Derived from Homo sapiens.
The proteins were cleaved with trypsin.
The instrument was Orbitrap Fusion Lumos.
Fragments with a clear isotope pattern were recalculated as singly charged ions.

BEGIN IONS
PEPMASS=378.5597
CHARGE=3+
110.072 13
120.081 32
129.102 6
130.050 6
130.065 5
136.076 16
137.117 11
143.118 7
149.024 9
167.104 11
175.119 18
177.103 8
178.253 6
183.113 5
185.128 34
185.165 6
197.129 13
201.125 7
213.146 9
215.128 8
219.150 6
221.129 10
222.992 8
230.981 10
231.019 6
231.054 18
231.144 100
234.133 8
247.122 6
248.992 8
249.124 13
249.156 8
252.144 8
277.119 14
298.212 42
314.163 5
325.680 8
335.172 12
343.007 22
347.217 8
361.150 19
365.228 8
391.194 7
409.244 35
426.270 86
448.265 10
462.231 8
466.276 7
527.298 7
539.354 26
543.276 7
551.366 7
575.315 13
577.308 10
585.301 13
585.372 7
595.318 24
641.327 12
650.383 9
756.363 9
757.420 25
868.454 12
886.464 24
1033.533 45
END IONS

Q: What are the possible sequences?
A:
#1 DK(+8.01)LTELQLR(+10.01), probability 0.99

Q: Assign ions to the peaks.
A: 185.128 y(1) | 234.133 b(2)-H2O | 252.144 b(2) | 298.212 y(2) | 347.217 b(3)-H2O | 365.228 b(3) | 409.244 y(3)-NH3 | 426.270 y(3) | 448.265 b(4)-H2O | 466.276 b(4) | 539.354 y(4) | 577.308 b(5)-H2O | 595.318 b(5) | 650.383 y(5)-H2O